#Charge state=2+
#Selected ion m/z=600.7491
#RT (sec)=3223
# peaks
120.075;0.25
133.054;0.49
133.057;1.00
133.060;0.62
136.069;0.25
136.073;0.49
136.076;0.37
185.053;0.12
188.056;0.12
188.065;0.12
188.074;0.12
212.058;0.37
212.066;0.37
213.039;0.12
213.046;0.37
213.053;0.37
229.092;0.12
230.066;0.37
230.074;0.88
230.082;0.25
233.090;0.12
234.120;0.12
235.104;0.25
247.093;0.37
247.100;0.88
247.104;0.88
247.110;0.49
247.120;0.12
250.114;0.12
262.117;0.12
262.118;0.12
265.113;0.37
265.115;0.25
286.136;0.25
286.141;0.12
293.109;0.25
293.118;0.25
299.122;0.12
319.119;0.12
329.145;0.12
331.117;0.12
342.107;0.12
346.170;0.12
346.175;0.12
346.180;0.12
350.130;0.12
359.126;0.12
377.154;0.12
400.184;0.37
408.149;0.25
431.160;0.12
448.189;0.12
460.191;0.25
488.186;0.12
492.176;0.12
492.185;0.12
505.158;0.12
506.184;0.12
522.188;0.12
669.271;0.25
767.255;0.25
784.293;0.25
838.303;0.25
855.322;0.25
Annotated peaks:
133.060  y1
136.076  imm Y
229.092  y2-H2O
230.074  y2-NH3
247.104  y2
265.115  a2
286.141  internal-DAV
293.109  b2
329.145  y3-NH3
346.170  y3
400.184  y4-NH3
492.176  internal-DNFD
505.158  b4-NH3
522.188  b4
767.255  b6-NH3
784.293  b6
838.303  b7-NH3
855.322  b7
Suggested sequence: YEDNFDAVNN
Probability: 99%
Modifications: none | Precursor error: +8.8 ppm | Matched intensity: 33% | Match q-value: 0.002 | From protein: Oxygen-evolving enhancer protein 2, chloroplastic (PSBP, P11471) | Protein positions: 106-115 | Peptide ends: one end was not made by the enzyme | Residues the ladder does not order: Y1-E2, D3-N4, F5-D6

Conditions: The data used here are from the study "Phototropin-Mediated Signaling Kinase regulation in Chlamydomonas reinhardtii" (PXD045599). The sample derives from Chlamydomonas reinhardtii. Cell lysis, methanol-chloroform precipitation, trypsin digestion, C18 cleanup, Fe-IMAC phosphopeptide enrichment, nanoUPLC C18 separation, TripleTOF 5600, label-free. The digestion used trypsin. Note that the instrument was TripleTOF 5600.